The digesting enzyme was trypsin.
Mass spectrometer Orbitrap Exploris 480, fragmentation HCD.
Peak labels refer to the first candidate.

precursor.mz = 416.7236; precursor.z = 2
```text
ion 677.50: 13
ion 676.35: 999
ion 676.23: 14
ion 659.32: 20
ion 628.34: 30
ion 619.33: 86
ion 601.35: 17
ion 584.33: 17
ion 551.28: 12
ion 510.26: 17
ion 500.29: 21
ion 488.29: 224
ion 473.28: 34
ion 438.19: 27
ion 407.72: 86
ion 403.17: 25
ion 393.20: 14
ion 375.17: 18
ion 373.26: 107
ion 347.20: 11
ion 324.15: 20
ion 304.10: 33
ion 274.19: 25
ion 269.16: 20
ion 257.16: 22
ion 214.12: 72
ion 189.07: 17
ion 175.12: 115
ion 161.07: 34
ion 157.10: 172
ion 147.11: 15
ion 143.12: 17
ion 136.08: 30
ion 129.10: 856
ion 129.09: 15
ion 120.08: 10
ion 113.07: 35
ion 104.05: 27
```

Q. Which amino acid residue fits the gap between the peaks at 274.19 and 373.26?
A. Subtraction gives 99.07, which matches the residue mass of valine (V) (99.07).

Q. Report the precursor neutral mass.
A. 831.433 Da. Working: subtract the proton mass 1.00728 from the m/z, then multiply by 2.

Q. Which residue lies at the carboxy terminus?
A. Arginine (R).

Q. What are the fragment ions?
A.
  104.05 Imm-M
  129.10 a2
  157.10 b2
  161.07 int(GM-CO)
  175.12 y1
  189.07 int(GM)
  214.12 b3
  257.16 y2-NH3
  274.19 y2
  304.10 int(GMD)
  373.26 y3
  403.17 int(VGMD)
  407.72 precursor-H2O++
  488.29 y4
  619.33 y5
  659.32 y6-NH3
  676.35 y6

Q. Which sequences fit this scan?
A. GVGMDVVR
Assignment confidence: 0.99